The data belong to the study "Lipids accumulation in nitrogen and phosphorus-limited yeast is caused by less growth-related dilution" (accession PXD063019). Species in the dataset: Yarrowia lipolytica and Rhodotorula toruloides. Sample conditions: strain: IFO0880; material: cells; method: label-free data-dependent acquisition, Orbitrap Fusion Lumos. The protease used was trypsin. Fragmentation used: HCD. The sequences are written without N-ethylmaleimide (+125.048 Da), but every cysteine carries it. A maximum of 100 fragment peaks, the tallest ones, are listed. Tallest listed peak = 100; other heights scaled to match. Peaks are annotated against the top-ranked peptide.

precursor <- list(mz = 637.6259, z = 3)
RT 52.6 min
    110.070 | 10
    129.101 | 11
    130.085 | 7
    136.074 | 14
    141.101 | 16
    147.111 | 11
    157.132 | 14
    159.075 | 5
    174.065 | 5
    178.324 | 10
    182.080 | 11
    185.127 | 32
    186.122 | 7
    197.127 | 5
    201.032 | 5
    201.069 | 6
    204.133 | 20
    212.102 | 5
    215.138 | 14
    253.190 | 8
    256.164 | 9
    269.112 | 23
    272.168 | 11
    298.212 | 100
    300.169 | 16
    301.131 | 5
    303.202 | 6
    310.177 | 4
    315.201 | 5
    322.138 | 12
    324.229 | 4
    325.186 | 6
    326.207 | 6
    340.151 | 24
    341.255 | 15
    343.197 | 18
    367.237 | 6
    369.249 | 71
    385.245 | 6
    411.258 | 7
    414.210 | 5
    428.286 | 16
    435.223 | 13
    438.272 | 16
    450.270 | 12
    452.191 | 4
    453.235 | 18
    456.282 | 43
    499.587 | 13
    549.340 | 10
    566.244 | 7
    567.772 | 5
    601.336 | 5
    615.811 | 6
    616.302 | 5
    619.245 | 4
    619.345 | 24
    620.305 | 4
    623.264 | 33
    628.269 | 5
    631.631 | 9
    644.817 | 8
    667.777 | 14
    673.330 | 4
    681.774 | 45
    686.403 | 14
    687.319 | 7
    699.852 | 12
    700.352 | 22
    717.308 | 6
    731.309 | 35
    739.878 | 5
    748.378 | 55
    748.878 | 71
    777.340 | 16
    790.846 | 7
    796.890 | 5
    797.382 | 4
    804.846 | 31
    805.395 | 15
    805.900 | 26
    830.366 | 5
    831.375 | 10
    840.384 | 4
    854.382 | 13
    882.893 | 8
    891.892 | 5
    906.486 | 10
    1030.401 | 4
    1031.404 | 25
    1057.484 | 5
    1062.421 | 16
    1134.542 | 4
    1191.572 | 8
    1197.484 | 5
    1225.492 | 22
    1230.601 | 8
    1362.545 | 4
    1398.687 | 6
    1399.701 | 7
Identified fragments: y1 at 147.111 | y2 at 204.133 | y3 at 303.202 | y4 at 450.270 | y5 at 549.340 | y6 at 686.403 | y8 at 906.486 | y9 at 1134.542 | y9++ at 567.772 | y10 at 1191.572 | y11++ at 644.817 | y12++ at 673.330 | b4 at 566.244 | b5 at 623.264 | b7 at 777.340 | b9 at 1062.421 | b10 at 1225.492 | b11 at 1362.545 | b11++ at 681.774 | b12++ at 731.309 | b13++ at 804.846 | b14++ at 854.382 | b15++ at 882.893 | y1-NH3 at 130.085 | a10 at 1197.484 | p-H2O+++ at 631.631 | imm H at 110.070 | imm Y at 136.074
Best candidate: RDMYGPGCGYHVFVGK
Certainty: 99%
PTMs: only the fixed ones | Molecular formula: C86H123N23O23S2 | Intensity explained: 28% | Bonds covered: 12 of 15 | Precursor neutral mass: 1909.856 Da